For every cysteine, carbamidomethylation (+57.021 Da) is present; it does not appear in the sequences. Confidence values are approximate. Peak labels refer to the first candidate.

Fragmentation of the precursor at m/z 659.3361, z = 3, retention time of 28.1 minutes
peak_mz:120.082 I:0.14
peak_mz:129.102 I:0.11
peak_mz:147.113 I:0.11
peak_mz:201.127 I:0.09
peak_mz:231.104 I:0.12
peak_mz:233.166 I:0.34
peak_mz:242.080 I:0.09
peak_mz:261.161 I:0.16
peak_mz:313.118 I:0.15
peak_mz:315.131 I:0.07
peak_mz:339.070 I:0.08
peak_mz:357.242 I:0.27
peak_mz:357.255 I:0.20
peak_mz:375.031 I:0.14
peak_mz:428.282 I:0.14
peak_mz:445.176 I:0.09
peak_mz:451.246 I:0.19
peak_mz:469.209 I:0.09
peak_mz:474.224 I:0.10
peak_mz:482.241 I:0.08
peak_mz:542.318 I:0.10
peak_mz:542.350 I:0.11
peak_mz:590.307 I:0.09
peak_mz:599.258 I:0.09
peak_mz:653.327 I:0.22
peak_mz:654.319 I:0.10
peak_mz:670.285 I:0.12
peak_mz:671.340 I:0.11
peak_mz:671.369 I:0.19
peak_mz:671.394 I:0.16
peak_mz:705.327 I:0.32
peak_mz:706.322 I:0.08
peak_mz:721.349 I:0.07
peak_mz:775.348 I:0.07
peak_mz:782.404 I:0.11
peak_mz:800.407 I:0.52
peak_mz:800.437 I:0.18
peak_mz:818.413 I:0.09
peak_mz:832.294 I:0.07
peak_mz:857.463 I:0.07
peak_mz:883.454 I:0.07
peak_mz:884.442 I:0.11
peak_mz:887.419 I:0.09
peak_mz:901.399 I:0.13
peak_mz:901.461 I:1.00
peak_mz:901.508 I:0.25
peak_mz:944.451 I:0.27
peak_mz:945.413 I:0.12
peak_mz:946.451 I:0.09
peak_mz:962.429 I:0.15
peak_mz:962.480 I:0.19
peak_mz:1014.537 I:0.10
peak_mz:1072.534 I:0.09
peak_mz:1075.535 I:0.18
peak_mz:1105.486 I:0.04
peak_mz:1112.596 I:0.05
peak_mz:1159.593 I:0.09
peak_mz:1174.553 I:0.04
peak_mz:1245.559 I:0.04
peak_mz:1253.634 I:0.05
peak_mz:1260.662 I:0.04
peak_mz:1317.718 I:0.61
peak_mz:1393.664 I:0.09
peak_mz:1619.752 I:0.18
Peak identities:
| m/z | ion |
|---|---|
| 147.113 | y1 +K |
| 357.255 | y3 +PL |
| 428.282 | y4 +A |
| 671.369 | y6 +EN |
| 800.407 | y7 +E |
| 901.461 | y8 +T |
| 1014.537 | y9 +I |
| 261.161 | b2 +IF |
| 705.327 | b7 |
| 818.413 | b8 +L |
| 1075.535 | b11 +SGI |
| 1619.752 | b16 |
| 129.102 | y1-H2O |
| 782.404 | y7-H2O |
| 883.454 | y8-H2O |
| 884.442 | y8-NH3 |
| 887.419 | b9-H2O |
| 944.451 | b10-H2O |
| 945.413 | b10-NH3 |
| 233.166 | a2 |
| 653.327 | precursor-H2O+++ |
| 315.131 | internal ENA |
| 120.082 | imm. F |
Putative IDs:
1) IFNSGADLSGITEENAPLK [confident]
Monoisotopic mass: 1974.9898 Da
Precursor mass error: -1.7 ppm
Matched intensity: 50%
Backbone bonds with an ion: 10 of 18
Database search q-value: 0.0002
Taxon: Mus musculus
Observed mass: 1974.986 Da
Order taken from the database: I1-F2, N3-D7, S9-G10, E14-N15, P17-L18

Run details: The sample was taken from Mus musculus. Conditions of this sample: strain: C57BL/6J; material: periodontal ligament, distal side (tension); treatment: orthodontic tooth movement (Ni-Ti coil spring, 25 gf); time: 14 days. The digesting enzyme was trypsin. What were the spectra measured on? TripleTOF 5600.